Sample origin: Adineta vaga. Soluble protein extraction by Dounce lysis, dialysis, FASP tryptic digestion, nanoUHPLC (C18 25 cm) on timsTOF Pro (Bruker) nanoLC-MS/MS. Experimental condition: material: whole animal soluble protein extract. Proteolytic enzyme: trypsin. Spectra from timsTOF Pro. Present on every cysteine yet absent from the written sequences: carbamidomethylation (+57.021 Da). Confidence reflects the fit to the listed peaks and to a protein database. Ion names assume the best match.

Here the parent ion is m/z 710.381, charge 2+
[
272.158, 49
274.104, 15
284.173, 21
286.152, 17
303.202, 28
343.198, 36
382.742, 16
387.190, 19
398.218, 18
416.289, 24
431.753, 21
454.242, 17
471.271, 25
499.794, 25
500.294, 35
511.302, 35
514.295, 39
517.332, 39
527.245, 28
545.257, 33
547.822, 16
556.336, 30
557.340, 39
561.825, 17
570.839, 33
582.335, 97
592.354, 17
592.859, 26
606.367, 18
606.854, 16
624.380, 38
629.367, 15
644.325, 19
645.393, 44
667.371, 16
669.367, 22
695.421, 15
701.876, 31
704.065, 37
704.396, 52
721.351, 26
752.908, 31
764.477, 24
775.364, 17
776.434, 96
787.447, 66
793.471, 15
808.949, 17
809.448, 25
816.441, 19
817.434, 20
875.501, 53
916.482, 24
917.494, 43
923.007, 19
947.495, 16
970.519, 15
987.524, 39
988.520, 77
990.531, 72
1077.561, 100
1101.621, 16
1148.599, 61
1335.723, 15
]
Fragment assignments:
* 303.202 = y3 +VGK
* 416.289 = y4 +I
* 517.332 = y5 +T
* 645.393 = y6 +Q
* 776.434 = y7 +M
* 875.501 = y8 +V
* 990.531 = y9 +D
* 1077.561 = y10 +S
* 1148.599 = y11 +A
* 272.158 = b3 +TGL
* 343.198 = b4 +A
* 545.257 = b6 +SD
* 644.325 = b7 +V
* 775.364 = b8 +M
* 527.245 = b6-H2O
* 274.104 = int ASD
* 387.190 = int LASD
Possible peptides: {"TGLASDVMQTIVGK": 0.99}
Monoisotopic mass: 1418.7439 Da; Intensity explained: 36%; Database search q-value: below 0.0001; Observed mass: 1418.747 Da
Likely co-fragmented peptide: ERPAKPISFLAEYLLNHK/3 at m/z 709.40, with y2 284.173, b2 286.152, y3 398.218, b4 454.242, y4 511.302, b5 582.335, y5 624.380, y6 787.447, y8 987.524